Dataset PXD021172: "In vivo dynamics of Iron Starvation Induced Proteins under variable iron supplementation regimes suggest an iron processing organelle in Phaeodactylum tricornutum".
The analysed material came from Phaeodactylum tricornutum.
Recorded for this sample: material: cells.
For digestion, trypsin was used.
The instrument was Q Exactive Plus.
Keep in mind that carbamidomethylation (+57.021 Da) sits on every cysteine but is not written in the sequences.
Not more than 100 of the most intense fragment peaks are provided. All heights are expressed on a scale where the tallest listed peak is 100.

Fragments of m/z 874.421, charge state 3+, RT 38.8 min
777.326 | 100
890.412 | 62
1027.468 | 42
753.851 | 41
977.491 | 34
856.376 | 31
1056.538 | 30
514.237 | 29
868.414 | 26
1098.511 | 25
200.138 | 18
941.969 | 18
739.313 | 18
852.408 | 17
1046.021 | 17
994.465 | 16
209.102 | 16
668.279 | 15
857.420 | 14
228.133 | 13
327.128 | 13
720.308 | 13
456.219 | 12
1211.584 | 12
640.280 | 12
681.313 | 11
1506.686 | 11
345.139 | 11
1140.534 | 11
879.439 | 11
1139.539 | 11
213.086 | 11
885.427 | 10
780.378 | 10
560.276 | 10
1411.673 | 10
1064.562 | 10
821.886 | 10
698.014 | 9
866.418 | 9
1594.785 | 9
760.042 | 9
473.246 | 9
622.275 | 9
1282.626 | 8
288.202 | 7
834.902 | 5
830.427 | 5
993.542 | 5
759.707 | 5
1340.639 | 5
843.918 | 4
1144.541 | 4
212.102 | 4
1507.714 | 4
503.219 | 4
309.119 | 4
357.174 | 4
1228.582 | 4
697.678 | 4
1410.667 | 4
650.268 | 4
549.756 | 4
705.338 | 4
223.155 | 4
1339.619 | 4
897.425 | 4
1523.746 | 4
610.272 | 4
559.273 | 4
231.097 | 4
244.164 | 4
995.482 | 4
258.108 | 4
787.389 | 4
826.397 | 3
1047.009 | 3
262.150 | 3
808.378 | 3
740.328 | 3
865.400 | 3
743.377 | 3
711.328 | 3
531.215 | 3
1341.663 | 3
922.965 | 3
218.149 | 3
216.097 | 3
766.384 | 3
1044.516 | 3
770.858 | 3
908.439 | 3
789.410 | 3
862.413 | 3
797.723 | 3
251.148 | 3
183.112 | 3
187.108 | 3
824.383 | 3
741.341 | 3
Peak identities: HA internal (209.102); PN internal (212.102); b2-H2O (213.086); TN internal (216.097); HL-CO internal (223.155); b2 (231.097); HL internal (251.148); y2 (262.150); b3-H2O (327.128); b3 (345.139); y4-NH3 (456.219); y4 (473.246); a4 (503.219); y9²⁺ (514.237); b4 (531.215); y10²⁺ (549.756); y5 (560.276); a5 (640.280); b5-H2O (650.268); b5 (668.279); y6 (720.308); b6 (739.313); y20³⁺ (759.707); y20³⁺+i (760.042); y14²⁺ (770.858); y7 (777.326); y21³⁺ (797.723); y15-NH3²⁺ (826.397); y15²⁺ (834.902); b7 (852.408); b15-H2O²⁺ (857.420); b15²⁺ (866.418); parent-H2O³⁺ (868.414); y16²⁺ (885.427); y8 (890.412); b16²⁺ (922.965); y17²⁺ (941.969); y18²⁺ (977.491); y9 (1027.468); y19²⁺ (1046.021); y10 (1098.511); y11 (1211.584); y12 (1282.626); b11 (1339.619); b12 (1410.667); y13 (1411.673); b13 (1523.746); b14 (1594.785)
First choice: ETNWHALTKEEALAHLGCSPNSR (confident)
Elemental formula: C111H173N35O37S
Cleavages seen: 19 of 22
Protein match: Cation-transporting P-type ATPase N-terminal domain-containing protein (PTTT1_LOCUS34253, A0A8J9X4D7)
Taxon: Phaeodactylum tricornutum
Measured neutral mass: 2620.241 Da
Stretches of unproven order: E1-T2, P20-N21, S22-R23